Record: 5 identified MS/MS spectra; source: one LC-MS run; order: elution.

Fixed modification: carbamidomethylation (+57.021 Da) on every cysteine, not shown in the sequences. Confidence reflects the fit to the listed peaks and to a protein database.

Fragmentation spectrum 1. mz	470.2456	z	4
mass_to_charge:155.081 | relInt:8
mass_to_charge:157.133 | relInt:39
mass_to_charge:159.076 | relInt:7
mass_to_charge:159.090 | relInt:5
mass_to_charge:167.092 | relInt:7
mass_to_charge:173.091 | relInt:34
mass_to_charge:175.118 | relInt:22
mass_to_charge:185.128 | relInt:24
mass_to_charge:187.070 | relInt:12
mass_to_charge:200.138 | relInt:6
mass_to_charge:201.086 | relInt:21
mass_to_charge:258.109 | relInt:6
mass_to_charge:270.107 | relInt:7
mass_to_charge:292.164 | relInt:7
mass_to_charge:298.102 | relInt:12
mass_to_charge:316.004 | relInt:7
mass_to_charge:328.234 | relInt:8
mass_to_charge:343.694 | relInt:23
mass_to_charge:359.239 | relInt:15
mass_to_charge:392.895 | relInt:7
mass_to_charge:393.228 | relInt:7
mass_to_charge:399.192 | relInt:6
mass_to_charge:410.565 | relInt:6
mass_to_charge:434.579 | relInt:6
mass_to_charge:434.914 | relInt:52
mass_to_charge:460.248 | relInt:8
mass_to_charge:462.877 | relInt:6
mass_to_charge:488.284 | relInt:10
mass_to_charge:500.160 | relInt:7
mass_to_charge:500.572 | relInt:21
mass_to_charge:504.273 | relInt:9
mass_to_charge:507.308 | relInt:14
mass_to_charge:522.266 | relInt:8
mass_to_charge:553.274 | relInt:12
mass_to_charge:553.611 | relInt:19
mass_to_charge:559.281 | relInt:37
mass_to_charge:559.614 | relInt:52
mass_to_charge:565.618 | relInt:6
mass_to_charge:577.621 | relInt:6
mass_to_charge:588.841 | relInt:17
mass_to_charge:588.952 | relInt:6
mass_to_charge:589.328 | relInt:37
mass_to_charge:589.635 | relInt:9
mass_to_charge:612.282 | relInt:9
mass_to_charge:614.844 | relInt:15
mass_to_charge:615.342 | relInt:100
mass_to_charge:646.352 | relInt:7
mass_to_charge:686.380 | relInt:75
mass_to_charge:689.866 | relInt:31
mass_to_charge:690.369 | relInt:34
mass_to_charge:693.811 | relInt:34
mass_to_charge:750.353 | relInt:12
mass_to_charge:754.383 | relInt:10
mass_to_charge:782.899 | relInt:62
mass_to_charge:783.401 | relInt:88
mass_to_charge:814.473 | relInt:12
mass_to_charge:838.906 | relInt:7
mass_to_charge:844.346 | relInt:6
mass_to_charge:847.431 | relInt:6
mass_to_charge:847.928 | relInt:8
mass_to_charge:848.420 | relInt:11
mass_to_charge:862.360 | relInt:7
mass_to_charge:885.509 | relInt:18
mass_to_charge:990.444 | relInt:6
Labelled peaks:
175.118 → y1 +R
359.239 → y3 +AI
488.284 → y4 +E
589.328 → y5 +T
686.380 → y6 +P
343.694 → y6(2+)
814.473 → y7 +K
885.509 → y8 +A
507.308 → y9(2+) +K
588.841 → y10(2+) +Y
392.895 → y10(3+)
646.352 → y11(2+) +D
689.866 → y12(2+) +S
460.248 → y12(3+)
754.383 → y13(2+) +E
782.899 → y14(2+) +G
522.266 → y14(3+)
847.431 → y15(2+) +E
185.128 → b2 +LA
838.906 → y15-NH3(2+)
157.133 → a2
258.109 → internal AEG
328.234 → internal KAK
393.228 → y10(3+) isotope
690.369 → y12(2+) isotope
783.401 → y14(2+) isotope
847.928 → y15(2+) isotope
ID: LAEGESDYKAKPTEAIR
How sure: 0.99
Monoisotopic mass: 1876.9531 Da

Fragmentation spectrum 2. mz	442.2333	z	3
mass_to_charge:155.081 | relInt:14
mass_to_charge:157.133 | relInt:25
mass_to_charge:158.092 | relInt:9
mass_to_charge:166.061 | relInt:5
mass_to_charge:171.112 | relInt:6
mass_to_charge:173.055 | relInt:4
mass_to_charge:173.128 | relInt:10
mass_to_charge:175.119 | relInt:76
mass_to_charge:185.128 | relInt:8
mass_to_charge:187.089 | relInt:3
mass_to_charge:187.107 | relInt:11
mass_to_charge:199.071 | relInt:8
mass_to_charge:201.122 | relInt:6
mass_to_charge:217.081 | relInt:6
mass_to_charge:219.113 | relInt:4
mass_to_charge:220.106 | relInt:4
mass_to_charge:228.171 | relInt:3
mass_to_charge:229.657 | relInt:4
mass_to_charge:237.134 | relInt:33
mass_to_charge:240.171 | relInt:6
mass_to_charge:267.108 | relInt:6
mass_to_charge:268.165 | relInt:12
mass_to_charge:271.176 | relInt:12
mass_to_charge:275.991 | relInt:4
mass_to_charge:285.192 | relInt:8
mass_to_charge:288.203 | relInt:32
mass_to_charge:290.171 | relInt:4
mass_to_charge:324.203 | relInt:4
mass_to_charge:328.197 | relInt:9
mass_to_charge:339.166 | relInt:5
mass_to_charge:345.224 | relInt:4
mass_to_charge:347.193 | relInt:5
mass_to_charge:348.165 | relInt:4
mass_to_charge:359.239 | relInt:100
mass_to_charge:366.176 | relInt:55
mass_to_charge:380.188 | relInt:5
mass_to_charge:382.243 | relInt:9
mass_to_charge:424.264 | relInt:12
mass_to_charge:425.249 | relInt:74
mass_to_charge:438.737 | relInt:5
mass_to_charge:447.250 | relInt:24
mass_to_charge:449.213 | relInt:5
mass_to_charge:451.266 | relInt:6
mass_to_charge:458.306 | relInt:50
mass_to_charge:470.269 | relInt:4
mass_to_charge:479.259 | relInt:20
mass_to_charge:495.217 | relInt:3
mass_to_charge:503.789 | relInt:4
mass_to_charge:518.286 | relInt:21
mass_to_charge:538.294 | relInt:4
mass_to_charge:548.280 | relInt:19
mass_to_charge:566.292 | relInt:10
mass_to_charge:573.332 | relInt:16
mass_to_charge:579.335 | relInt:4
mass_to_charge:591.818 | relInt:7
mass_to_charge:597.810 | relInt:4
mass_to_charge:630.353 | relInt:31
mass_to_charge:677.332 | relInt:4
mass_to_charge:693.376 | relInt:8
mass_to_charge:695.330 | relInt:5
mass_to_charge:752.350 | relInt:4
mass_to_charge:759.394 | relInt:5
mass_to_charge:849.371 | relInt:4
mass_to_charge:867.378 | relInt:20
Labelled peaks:
175.119 → y1 +R
288.203 → y2 +I
359.239 → y3 +A
458.306 → y4 +V
229.657 → y4(2+)
573.332 → y5 +D
630.353 → y6 +G
759.394 → y7 +E
237.134 → b2 +VH
366.176 → b3 +E
479.259 → b4 +I
566.292 → b5 +S
695.330 → b6 +E
348.165 → b6(2+)
752.350 → b7 +G
867.378 → b8 +D
158.092 → y1-NH3
271.176 → y2-NH3
548.280 → b5-H2O
339.166 → b6-H2O(2+)
849.371 → b8-H2O
451.266 → a4
538.294 → a5
157.133 → internal AI-CO
171.112 → internal VA
173.055 → internal GD
173.128 → internal IS-CO
185.128 → internal AI
199.071 → internal SE-H2O
201.122 → internal IS
217.081 → internal SE
267.108 → internal HE
380.188 → internal HEI
ID: VHEISEGDVAIR
How sure: 0.99
Monoisotopic mass: 1323.6783 Da

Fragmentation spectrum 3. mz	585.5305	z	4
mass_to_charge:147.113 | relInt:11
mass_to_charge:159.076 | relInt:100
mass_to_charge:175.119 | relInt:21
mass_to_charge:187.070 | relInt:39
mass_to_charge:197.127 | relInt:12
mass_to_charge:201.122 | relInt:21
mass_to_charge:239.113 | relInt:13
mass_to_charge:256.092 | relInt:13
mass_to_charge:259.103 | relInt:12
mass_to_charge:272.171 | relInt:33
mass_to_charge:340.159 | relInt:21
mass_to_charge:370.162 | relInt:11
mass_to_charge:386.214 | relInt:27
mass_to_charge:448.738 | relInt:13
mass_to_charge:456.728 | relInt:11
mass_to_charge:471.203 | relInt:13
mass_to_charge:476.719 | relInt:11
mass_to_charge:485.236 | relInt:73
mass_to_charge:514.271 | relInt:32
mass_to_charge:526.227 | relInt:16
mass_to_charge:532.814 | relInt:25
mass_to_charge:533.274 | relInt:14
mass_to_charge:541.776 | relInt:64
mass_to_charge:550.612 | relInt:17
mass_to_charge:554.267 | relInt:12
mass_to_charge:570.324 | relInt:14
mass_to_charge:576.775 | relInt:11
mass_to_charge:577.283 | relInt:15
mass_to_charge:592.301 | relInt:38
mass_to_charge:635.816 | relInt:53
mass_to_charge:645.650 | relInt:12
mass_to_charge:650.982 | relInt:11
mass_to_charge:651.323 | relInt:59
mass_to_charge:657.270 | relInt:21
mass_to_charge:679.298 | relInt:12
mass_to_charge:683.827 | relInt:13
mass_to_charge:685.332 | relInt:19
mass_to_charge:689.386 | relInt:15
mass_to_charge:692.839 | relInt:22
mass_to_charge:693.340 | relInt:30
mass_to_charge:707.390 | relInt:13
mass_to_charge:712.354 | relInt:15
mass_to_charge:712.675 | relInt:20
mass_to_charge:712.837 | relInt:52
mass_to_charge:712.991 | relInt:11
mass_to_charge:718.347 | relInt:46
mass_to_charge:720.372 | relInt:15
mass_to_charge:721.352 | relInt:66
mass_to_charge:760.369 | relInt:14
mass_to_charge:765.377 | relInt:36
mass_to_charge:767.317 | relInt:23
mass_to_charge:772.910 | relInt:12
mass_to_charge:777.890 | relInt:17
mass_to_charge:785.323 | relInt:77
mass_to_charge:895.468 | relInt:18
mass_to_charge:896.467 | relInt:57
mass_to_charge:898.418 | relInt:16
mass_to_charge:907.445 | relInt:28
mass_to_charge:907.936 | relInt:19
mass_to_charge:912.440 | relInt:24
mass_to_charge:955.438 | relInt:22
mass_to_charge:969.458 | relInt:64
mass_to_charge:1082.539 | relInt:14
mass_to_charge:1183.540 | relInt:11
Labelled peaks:
175.119 → y1 +R
272.171 → y2 +P
386.214 → y3 +N
514.271 → y4 +Q
651.323 → y5 +H
765.377 → y6 +N
912.440 → y7 +F
456.728 → y7(2+)
969.458 → y8 +G
485.236 → y8(2+)
1082.539 → y9 +L
541.776 → y9(2+)
592.301 → y10(2+) +T
635.816 → y11(2+) +S
692.839 → y12(2+) +N
721.352 → y13(2+) +G
777.890 → y14(2+) +I
907.445 → y16(2+) +MQ
650.982 → y17(3+) +H
718.347 → y19(3+) +TT
187.070 → b2 +DA
526.227 → b5 +TTH
657.270 → b6 +M
785.323 → b7 +Q
898.418 → b8 +I
955.438 → b9 +G
476.719 → y8-NH3(2+)
533.274 → y9-NH3(2+)
683.827 → y12-H2O(2+)
712.354 → y13-H2O(2+)
712.837 → y13-NH3(2+)
767.317 → b7-H2O
159.076 → a2
239.113 → internal TH
259.103 → internal GNS
340.159 → internal TTH
471.203 → internal TTHM
693.340 → y12(2+) isotope
ID: DATTHMQIGNSTLGFNHQNPR
How sure: 0.99
Monoisotopic mass: 2338.0873 Da

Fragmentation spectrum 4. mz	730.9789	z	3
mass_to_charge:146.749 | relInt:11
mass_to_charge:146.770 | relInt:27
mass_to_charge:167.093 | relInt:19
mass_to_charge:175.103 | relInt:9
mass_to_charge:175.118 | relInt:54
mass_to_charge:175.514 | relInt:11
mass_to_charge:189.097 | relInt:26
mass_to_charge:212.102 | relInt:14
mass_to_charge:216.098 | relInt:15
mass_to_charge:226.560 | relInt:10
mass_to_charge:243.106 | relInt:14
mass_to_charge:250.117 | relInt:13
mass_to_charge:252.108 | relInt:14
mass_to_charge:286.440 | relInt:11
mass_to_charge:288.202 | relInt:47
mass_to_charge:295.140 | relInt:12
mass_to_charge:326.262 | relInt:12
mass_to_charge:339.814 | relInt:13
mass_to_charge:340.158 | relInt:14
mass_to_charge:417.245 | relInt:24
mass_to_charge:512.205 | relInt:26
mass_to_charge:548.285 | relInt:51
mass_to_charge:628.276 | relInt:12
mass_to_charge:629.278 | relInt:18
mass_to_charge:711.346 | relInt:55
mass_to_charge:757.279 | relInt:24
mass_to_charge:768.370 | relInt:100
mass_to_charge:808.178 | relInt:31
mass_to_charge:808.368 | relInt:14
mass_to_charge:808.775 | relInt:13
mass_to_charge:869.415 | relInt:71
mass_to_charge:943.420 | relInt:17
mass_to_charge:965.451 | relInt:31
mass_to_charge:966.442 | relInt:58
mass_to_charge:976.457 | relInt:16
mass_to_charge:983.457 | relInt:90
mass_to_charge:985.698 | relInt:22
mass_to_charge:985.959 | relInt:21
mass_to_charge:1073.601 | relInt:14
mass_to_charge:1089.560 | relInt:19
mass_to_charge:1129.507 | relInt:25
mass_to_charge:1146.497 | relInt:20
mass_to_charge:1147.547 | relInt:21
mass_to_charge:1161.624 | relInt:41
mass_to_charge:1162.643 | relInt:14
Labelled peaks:
175.118 → y1 +R
288.202 → y2 +L
417.245 → y3 +E
548.285 → y4 +M
711.346 → y5 +Y
768.370 → y6 +G
869.415 → y7 +T
983.457 → y8 +N
965.451 → y8-H2O
966.442 → y8-NH3
212.102 → internal NP
216.098 → internal NT
243.106 → internal NGA
340.158 → internal PNGA
512.205 → internal PNGAGD
ID: SSNPNGAGDMNYNTGYMELR
How sure: 0.90
Monoisotopic mass: 2189.9106 Da

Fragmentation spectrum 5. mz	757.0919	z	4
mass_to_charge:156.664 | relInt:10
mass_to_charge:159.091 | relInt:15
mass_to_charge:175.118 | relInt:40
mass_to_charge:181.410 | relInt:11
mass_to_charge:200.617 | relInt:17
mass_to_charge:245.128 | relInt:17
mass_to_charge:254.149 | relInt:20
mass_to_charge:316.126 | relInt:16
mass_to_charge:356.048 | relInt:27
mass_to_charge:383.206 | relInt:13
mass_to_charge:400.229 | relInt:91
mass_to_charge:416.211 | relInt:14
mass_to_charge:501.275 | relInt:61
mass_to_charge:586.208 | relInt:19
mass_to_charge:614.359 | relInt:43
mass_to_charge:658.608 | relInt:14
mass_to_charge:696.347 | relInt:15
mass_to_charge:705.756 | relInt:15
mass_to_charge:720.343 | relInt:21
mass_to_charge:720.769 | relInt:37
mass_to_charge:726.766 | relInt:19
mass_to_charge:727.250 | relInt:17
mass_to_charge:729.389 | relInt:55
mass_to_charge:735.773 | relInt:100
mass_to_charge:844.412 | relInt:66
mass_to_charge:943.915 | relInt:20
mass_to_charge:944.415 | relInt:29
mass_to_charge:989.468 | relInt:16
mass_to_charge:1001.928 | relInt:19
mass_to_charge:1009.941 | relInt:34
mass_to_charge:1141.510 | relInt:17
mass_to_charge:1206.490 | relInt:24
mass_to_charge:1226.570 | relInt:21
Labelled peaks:
175.118 → y1 +R
400.229 → y3 +PQ
200.617 → y3(2+)
501.275 → y4 +T
614.359 → y5 +L
729.389 → y6 +D
844.412 → y7 +D
245.128 → b2 +FP
720.343 → b6
1009.941 → b18(2+)
1206.490 → b21(2+) +YDD
383.206 → y3-NH3
989.468 → y8-H2O
943.915 → b17-H2O(2+)
944.415 → b17-H2O(2+) isotope
ID: FPSMEKPQFDHQNSSGSNYDDLTPQR
How sure: 0.90
Monoisotopic mass: 3024.3308 Da
Source protein: Regulator of Vps4 activity in the MVB pathway protein (AN1_LOCUS3453, A0A654EF48)
Residues: 482-507

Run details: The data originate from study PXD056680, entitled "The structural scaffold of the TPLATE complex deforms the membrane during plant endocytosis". The biological material was derived from Arabidopsis thaliana. Enzymatic digestion was performed using trypsin.